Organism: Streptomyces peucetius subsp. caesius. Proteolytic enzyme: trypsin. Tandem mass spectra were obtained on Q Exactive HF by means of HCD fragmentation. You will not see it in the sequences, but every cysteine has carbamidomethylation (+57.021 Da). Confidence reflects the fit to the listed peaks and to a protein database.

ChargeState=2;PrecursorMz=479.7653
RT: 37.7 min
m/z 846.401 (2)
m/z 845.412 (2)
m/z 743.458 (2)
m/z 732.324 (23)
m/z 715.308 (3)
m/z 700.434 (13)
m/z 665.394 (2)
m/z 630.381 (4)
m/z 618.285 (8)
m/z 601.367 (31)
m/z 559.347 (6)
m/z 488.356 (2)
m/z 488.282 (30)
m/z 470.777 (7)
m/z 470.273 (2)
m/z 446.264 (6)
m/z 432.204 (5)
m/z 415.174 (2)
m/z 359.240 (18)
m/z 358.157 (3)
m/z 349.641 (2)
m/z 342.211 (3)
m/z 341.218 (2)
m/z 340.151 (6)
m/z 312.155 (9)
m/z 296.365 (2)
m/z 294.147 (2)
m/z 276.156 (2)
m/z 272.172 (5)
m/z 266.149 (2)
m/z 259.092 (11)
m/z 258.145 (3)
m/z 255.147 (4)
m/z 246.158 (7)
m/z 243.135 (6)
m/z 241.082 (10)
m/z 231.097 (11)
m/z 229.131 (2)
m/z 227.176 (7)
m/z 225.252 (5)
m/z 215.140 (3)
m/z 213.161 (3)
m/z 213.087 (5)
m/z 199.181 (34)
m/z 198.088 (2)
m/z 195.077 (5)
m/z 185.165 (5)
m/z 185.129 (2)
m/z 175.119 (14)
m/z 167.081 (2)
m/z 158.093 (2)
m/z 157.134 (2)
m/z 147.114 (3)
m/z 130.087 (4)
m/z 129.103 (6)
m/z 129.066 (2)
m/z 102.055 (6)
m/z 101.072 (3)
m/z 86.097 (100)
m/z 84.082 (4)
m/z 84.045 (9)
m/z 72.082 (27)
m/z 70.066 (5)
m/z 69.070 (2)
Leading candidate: EEVLELAR
Probability correct: 99%
Next best: n/a
Modifications: none
Monoisotopic mass: 957.5131 Da
Precursor mass error: +3.1 ppm
Share of listed intensity explained: 63%
Cleavages seen: 6 of 7
Protein match: Decarboxylase (OGH68_12830, A0ABY6I5K1)
Residues: 166-173
Taxon: Streptomyces peucetius
Observed mass: 957.516 Da
Assigned peaks:
72.082  V immonium
84.045  E-H2O immonium
86.097  L/I immonium
102.055  a1+
157.134  internal LA-CO
158.093  y1-NH3+
175.119  y1+
185.129  internal LA
185.165  internal VL-CO
213.161  internal VL
215.140  internal LE-CO
229.131  y2-NH3+
231.097  a2+
241.082  b2-H2O+
243.135  internal LE
246.158  y2+
259.092  b2+
340.151  b3-H2O+
342.211  y3-NH3+
358.157  b3+
359.240  y3+
470.273  y4-H2O+
488.282  y4+
601.367  y5+
700.434  y6+
Probable co-eluting peptide: IINWCPR/2 at m/z 479.75, with b2+ 227.176, y2+ 272.172, b3+ 341.218, y3+ 432.204, y4+ 618.285, y5+ 732.324, y6+ 845.412